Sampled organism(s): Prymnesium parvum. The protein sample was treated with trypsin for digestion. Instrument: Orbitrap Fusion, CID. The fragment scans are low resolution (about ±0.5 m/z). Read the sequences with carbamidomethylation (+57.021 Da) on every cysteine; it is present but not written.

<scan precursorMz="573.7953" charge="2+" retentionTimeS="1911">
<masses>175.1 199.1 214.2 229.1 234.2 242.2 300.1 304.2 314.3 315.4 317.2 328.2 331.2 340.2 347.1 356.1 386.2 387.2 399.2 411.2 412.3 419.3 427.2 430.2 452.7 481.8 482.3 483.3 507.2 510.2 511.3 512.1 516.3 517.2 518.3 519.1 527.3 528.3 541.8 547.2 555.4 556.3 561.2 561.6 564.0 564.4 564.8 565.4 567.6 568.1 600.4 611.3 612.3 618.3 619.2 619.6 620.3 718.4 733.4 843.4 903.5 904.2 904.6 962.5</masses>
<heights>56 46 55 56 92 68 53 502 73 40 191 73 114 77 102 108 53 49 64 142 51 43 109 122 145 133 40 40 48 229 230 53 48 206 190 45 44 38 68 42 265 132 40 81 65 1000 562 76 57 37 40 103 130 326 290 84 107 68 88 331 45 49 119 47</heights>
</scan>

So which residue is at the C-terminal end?
That is arginine (R).

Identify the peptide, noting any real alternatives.
AITQWKDER
How sure: 0.98
Competing matches: none

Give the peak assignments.
* 175.1 = y1
* 304.2 = y2
* 386.2 = a4
* 419.3 = y3
* 481.8 = y7++
* 547.2 = y4
* 564.4 = precursor-H2O++
* 600.4 = b5
* 733.4 = y5
* 843.4 = b7
* 962.5 = y7

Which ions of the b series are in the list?
b5 and b7.